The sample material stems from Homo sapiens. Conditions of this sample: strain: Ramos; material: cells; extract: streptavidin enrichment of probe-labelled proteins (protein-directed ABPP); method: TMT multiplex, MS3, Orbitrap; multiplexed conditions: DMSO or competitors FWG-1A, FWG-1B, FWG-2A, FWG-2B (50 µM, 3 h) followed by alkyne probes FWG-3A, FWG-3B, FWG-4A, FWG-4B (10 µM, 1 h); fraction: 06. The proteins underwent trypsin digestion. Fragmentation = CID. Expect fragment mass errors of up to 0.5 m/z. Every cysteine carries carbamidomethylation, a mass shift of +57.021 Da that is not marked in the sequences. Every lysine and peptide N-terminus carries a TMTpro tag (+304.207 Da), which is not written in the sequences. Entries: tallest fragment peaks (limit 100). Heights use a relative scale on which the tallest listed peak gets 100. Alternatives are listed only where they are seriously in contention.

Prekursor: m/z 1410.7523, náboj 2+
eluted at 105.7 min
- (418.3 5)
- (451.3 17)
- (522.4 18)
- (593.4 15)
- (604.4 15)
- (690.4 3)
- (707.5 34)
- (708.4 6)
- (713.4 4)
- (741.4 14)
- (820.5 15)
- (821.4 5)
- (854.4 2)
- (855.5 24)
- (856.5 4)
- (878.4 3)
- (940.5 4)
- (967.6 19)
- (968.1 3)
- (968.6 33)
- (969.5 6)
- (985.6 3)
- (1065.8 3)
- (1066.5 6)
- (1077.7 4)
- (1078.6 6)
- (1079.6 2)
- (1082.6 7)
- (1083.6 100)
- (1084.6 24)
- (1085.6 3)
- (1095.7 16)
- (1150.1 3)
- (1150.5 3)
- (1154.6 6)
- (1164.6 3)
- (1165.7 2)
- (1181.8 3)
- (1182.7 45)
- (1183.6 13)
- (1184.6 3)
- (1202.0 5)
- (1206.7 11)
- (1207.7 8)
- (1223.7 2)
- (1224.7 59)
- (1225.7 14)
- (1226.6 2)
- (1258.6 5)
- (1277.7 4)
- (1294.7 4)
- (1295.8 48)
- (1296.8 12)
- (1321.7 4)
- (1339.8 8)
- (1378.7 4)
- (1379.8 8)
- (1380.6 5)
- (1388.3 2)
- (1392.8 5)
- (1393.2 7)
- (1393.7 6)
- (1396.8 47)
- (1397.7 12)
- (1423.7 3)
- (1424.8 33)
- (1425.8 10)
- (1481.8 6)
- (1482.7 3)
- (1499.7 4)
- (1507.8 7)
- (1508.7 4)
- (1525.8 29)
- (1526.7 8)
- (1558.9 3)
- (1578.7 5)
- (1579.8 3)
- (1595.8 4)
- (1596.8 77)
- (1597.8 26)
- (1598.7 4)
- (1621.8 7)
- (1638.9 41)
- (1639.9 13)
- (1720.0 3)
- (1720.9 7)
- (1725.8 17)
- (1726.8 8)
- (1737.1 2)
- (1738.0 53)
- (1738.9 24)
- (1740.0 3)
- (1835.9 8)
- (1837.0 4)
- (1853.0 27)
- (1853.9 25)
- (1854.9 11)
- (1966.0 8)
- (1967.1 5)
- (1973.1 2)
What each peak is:
- b1, 418.3
- y1, 451.3
- y2, 522.4
- y3, 593.4
- b3, 604.4
- y4, 707.5
- y4 13C, 708.4
- a4, 713.4
- b4, 741.4
- y5, 820.5
- y5 13C, 821.4
- b5, 855.5
- b5 13C, 856.5
- a6, 940.5
- y6, 967.6
- b6, 968.6
- b6 13C, 969.5
- b7-NH3, 1066.5
- y7-H2O, 1077.7
- y7-NH3, 1078.6
- y7-NH3 13C, 1079.6
- b7, 1083.6
- b7 13C, 1084.6
- y7, 1095.7
- a8, 1154.6
- b8, 1182.7
- b8 13C, 1183.6
- y8-H2O, 1206.7
- y8, 1224.7
- y8 13C, 1225.7
- b9-H2O, 1277.7
- b9, 1295.8
- b9 13C, 1296.8
- y9-H2O, 1321.7
- y9, 1339.8
- y10-H2O, 1378.7
- y10-NH3, 1379.8
- y10-NH3 13C, 1380.6
- y10, 1396.8
- y10 13C, 1397.7
- b10, 1424.8
- b10 13C, 1425.8
- b11, 1481.8
- b11 13C, 1482.7
- y11-H2O, 1507.8
- y11, 1525.8
- y11 13C, 1526.7
- b12, 1596.8
- b12 13C, 1597.8
- y12-NH3, 1621.8
- y12, 1638.9
- y12 13C, 1639.9
- y13-H2O, 1720.0
- y13-NH3, 1720.9
- b13, 1725.8
- b13 13C, 1726.8
- y13, 1738.0
- y13 13C, 1738.9
- y14, 1853.0
- y15, 1966.0
- y15 13C, 1967.1
ID: LGEHNIDVLEGN[Deamidated]EQFINAAK
Match confidence: high
Mods: deamidation on N12; Matched intensity: 86%; Backbone bonds with an ion: 18 of 19; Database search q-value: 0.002